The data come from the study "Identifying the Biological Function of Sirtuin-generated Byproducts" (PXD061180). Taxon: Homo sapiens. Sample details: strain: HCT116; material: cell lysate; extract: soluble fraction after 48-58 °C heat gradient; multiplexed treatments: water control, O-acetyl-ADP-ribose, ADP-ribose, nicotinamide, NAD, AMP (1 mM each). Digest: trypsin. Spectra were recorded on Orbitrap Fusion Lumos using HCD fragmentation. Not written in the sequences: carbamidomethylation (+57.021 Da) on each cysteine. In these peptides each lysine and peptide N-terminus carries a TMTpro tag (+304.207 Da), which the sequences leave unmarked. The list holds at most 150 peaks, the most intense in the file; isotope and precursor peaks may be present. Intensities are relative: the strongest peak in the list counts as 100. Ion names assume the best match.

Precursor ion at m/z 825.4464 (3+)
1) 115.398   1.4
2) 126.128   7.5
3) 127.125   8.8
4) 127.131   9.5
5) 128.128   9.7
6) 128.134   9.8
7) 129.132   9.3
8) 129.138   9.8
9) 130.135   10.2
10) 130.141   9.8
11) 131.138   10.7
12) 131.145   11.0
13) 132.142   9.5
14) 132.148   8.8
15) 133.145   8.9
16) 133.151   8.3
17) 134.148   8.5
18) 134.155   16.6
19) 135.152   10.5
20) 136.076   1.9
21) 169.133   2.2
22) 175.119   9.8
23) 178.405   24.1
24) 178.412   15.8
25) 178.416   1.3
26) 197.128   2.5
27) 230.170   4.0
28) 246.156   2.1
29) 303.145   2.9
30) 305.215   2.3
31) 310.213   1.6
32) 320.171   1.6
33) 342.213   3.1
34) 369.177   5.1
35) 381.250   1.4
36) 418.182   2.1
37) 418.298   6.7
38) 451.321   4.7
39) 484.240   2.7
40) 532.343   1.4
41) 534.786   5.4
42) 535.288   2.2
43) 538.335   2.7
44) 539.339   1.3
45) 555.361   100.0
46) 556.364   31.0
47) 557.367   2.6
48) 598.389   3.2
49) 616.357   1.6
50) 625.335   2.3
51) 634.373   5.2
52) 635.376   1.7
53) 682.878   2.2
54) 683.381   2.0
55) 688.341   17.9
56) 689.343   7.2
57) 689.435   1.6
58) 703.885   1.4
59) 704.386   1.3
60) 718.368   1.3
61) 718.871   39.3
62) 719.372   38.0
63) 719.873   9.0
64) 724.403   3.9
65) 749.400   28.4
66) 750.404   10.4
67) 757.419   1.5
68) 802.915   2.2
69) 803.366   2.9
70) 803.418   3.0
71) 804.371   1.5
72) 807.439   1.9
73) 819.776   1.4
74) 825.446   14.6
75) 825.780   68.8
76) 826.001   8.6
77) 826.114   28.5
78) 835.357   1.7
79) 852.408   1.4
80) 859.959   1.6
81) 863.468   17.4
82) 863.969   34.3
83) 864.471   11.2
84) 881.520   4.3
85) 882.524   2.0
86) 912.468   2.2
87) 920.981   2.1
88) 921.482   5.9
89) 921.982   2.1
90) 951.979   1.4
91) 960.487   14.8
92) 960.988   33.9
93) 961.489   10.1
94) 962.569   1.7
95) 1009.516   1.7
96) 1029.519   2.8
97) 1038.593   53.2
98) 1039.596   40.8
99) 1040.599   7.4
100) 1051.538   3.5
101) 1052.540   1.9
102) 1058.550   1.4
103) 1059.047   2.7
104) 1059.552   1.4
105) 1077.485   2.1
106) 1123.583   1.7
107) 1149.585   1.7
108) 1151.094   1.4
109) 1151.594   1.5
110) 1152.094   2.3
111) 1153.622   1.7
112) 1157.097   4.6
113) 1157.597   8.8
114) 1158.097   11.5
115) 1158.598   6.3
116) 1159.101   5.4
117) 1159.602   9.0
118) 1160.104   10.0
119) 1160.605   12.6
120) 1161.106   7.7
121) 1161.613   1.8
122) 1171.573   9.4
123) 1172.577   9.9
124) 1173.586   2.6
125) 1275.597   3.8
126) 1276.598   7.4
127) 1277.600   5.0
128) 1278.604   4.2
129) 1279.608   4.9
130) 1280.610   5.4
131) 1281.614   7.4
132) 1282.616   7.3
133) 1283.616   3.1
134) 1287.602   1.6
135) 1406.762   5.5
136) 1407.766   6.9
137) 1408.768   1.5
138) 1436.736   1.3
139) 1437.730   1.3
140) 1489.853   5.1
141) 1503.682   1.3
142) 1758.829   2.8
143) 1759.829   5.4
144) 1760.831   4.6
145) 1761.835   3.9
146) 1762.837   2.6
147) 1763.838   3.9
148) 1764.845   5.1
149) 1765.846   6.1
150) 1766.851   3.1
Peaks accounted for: 175.119 = y1 +R; 246.156 = y2 +A; 555.361 = y5 +PVL; 757.419 = y7 +SD; 1038.593 = y10 +PAL; 1153.622 = y11 +D; 1406.762 = y14 +PGV; 703.885 = y14(2+); 863.468 = y16(2+) +YR; 920.981 = y17(2+) +D; 418.298 = b1 +L; 634.373 = b3 +TD; 749.400 = b4 +D; 912.468 = b5 +Y; 534.786 = b6(2+) +R; 1436.736 = b10; 718.871 = b10(2+); 802.915 = b12(2+) +PA; 960.487 = b15(2+) +LSD; 1058.550 = b17(2+) +PV; 342.213 = y3-NH3; 538.335 = y5-NH3; 616.357 = b3-H2O; 1051.538 = b6-NH3; 819.776 = p-NH3(3+); 825.446 = p(3+); 169.133 = internal-PV-CO; 197.128 = internal-PV; 310.213 = internal-PVL; 320.171 = internal-YR; 369.177 = internal-PGVD; 381.250 = internal-PVLA; 484.240 = internal-PALSD; 136.076 = Imm-Y; 305.215 = tag ion; 126.128 = tag reporter; 127.125 = tag reporter; 127.131 = tag reporter; 128.128 = tag reporter; 128.134 = tag reporter; 129.132 = tag reporter; 129.138 = tag reporter; 130.135 = tag reporter; 130.141 = tag reporter; 131.138 = tag reporter; 131.145 = tag reporter; 132.142 = tag reporter; 132.148 = tag reporter; 133.145 = tag reporter; 133.151 = tag reporter; 134.148 = tag reporter; 134.155 = tag reporter; 135.152 = tag reporter; 535.288 = b6(2+)+i; 539.339 = y5-NH3+i; 556.364 = y5+i; 557.367 = y5+2i; 635.376 = b3+i; 704.386 = y14(2+)+i; 719.372 = b10(2+)+i; 719.873 = b10(2+)+2i; 750.404 = b4+i; 803.418 = b12(2+)+i; 863.969 = y16(2+)+i; 864.471 = y16(2+)+2i; 1039.596 = y10+i; 1040.599 = y10+2i; 1052.540 = b6-NH3+i; 1059.047 = b17(2+)+i; 1059.552 = b17(2+)+2i; 1407.766 = y14+i; 1408.768 = y14+2i; 1437.730 = b10+i
Best candidate: LTDDYRPGVDPALSDPVLAR (confident, 99%)
Modifications: only the fixed ones
Calculated monoisotopic mass: 2473.3137 Da
Explained intensity: 60%
Bond coverage: 13 of 19
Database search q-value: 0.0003
Source protein: Death domain-associated protein 6 (DAXX, Q9UER7)
Organism: Homo sapiens
Precursor neutral mass: 2473.317 Da
Specificity: one end was not made by the enzyme
Order not fixed by the main ion series: T2-D3, P7-V9, P11-A12, S14-D15, P16-V17